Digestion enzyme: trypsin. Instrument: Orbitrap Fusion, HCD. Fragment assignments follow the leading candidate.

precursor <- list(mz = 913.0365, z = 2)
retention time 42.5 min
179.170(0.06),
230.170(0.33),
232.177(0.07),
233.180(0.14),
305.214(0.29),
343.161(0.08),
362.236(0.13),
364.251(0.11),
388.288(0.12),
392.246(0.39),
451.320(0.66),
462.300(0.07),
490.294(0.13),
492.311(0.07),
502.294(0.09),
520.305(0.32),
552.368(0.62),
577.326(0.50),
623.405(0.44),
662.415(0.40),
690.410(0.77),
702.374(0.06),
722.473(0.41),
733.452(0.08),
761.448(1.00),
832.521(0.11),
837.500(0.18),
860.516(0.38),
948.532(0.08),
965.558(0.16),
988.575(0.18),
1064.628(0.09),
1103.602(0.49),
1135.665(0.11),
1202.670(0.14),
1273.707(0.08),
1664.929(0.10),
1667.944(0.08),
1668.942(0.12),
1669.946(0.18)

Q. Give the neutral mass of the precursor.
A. M = (m/z − 1.00728) × 2 = 1824.058 Da.

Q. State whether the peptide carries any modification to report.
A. Yes, the peptide carries a TMTpro tag on the N-terminus and a TMTpro tag on K12.

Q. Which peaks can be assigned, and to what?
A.
| m/z | ion |
|---|---|
| 305.21 | tag ion |
| 343.16 | int(VQD) |
| 364.25 | a1 |
| 392.25 | b1 |
| 451.32 | y1 |
| 492.31 | a2 |
| 502.29 | b2-H2O |
| 520.31 | b2 |
| 552.37 | y2 |
| 577.33 | b3 |
| 623.41 | y3 |
| 662.42 | a4 |
| 690.41 | b4 |
| 722.47 | y4 |
| 733.45 | a5 |
| 761.45 | b5 |
| 832.52 | a6 |
| 837.50 | y5 |
| 860.52 | b6 |
| 948.53 | y6-NH3 |
| 965.56 | y6 |
| 988.58 | b7 |
| 1064.63 | y7 |
| 1103.60 | b8 |
| 1135.67 | y8 |
| 1202.67 | b9 |
| 1273.71 | b10 |

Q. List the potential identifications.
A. [TMTpro]-SQGLAVQDVATK[TMTpro], 99%

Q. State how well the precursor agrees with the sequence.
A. Taking 913.0374 as the calculated m/z, the error equals -1.0 ppm.

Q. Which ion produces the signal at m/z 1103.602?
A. m/z 1103.602 represents b8, namely the first 8 residues (SQGLAVQD), charge 1+.